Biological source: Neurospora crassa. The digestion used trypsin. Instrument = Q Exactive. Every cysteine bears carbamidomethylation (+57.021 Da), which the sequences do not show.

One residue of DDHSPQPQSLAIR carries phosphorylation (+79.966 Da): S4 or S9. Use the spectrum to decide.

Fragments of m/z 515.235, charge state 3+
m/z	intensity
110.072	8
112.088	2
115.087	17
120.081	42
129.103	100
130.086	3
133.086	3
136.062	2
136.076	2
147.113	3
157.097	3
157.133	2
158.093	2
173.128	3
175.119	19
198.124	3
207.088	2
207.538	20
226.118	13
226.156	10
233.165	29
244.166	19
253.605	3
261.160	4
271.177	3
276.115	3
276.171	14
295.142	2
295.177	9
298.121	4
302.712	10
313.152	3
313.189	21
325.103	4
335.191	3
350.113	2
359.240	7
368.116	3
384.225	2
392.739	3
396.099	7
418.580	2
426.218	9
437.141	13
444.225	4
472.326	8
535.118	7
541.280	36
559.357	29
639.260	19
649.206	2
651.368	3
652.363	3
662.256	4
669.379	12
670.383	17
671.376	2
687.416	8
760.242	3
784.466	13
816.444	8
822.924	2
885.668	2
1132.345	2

So it is S4: DDHS(+79.97)PQPQSLAIR. Agreement with y5 at 559.357, y6 at 687.416 and y7 at 784.466 is found for S4 but not for S9.

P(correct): 99%
Fragment matches: imm(H) at 110.072; imm(R-NH3) at 112.088; y1-NH3 at 158.093; y1 at 175.119; y2-NH3 at 271.177; PQS-H2O internal at 295.142; PQS internal at 313.152; b3-H2O at 350.113; y3 at 359.240; b3 at 368.116; y7-NH3^2 at 384.225; y7^2 at 392.739; b4-H3PO4 at 437.141; y4 at 472.326; b4 at 535.118; y5 at 559.357; b6-H3PO4 at 662.256; y6-NH3 at 670.383; y6 at 687.416; b6 at 760.242; y7 at 784.466